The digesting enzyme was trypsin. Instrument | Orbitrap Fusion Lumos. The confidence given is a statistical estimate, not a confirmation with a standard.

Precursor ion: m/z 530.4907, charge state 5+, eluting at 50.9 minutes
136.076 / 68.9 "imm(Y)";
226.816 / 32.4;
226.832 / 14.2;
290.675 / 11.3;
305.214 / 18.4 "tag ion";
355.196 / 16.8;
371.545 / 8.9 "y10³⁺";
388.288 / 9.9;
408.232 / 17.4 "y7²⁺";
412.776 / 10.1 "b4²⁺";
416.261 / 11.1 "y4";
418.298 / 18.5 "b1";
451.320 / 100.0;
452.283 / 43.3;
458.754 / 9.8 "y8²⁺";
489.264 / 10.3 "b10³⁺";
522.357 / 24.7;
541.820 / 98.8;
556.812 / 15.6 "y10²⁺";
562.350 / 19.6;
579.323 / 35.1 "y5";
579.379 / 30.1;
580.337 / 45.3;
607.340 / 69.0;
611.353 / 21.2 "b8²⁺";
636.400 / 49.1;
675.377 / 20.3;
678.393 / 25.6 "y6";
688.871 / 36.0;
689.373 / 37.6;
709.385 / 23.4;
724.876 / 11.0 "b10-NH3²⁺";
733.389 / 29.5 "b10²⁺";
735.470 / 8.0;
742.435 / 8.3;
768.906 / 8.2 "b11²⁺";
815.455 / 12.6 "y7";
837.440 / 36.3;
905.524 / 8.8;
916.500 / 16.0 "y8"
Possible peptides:
1) [+304.2071]-LIHRPGENEDAPVTHVYAVAR | 99%
Modified residues: a TMTpro tag on the N-terminus; Elemental formula: C111[13C]7H187N33[15N]2O34; Mass error: +0.6 ppm; Bond coverage: 10 of 20; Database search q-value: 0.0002; Precursor neutral mass: 2647.417 Da